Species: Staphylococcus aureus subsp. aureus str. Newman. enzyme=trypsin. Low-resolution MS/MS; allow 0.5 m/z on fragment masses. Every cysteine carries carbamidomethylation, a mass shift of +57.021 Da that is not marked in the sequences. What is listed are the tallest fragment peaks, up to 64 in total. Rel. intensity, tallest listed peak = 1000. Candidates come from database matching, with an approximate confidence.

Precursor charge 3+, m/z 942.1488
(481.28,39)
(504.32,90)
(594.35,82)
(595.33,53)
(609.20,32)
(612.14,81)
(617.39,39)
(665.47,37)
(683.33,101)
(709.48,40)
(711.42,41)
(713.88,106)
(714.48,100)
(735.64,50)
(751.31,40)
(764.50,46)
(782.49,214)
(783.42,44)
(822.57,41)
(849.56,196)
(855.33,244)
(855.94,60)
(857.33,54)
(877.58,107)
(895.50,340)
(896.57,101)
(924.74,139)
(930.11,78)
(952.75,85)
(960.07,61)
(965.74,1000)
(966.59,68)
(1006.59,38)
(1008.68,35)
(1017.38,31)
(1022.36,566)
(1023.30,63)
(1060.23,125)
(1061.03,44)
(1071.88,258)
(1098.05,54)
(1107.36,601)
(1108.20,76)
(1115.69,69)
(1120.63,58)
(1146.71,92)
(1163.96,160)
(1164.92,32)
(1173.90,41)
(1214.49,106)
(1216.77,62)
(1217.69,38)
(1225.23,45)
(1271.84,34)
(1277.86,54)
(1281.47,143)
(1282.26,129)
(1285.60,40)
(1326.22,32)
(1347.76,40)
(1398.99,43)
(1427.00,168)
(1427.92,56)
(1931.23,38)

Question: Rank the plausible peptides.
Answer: MEHTIAVIPGSFDPITYGHLDIIER (prob. 0.99)

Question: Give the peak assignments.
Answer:
b4-H2O: 481.28
b5-H2O: 594.35
b5 or y16^3: 612.14
b6: 683.33
y12^2: 713.88
b7-H2O: 764.50
b7: 782.49
b7 isotope: 783.42
b16^2: 855.33
b8-H2O or y7-H2O: 877.58
y7 or b8: 895.50
y8: 952.75
y17^2 or b18^2: 965.74
y18^2: 1022.36
y19^2: 1071.88
y20^2: 1107.36
y9: 1115.69
y21^2: 1163.96
y22^2: 1214.49
y10: 1216.77
y10 isotope: 1217.69
y12: 1427.00
y12 isotope: 1427.92

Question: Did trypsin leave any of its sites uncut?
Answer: Count: 0.

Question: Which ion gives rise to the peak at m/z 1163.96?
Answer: mz=1163.96; ion=y21^2; description=the last 21 residues (IAVIPGSFDPITYGHLDIIER), charge 2+

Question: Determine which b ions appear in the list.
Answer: b6, b7 and b16.